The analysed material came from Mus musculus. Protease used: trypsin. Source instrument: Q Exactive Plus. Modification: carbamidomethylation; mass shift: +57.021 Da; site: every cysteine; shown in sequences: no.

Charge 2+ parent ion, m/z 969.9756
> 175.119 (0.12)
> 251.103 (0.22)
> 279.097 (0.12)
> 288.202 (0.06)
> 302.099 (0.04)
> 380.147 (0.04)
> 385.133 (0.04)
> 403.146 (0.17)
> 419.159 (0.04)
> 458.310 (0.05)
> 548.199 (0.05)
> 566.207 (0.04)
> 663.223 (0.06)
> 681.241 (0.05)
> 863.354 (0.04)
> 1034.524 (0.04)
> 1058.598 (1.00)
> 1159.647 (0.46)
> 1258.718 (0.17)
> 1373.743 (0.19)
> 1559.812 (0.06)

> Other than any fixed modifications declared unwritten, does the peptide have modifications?
No, there is none to report.

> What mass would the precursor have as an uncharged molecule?
Result 1937.937 Da; calc: (m/z − 1.00728) × 2.

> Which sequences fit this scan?
DYTGEDVTPENFLAVLR - very strong, 99%

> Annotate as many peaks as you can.
| m/z | ion |
|---|---|
| 175.12 | y1 |
| 251.10 | a2 |
| 279.10 | b2 |
| 288.20 | y2 |
| 302.10 | internal-GED |
| 380.15 | b3 |
| 403.15 | internal-TGED |
| 419.16 | b4-H2O |
| 458.31 | y4 |
| 548.20 | b5-H2O |
| 566.21 | b5 |
| 663.22 | b6-H2O |
| 681.24 | b6 |
| 863.35 | b8-H2O |
| 1058.60 | y9 |
| 1159.65 | y10 |
| 1258.72 | y11 |
| 1373.74 | y12 |
| 1559.81 | y14 |

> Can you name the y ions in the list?
y1, y2, y4, y9, y10, y11, y12 and y14.

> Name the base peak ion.
For m/z 1058.598, the assignment is y9: the last 9 residues (PENFLAVLR), charge 1+.

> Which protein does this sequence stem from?
Legumain (Lgmn, O89017), residues 104 to 120.

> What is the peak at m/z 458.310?
m/z 458.310 represents y4, namely the last 4 residues (AVLR), charge 1+.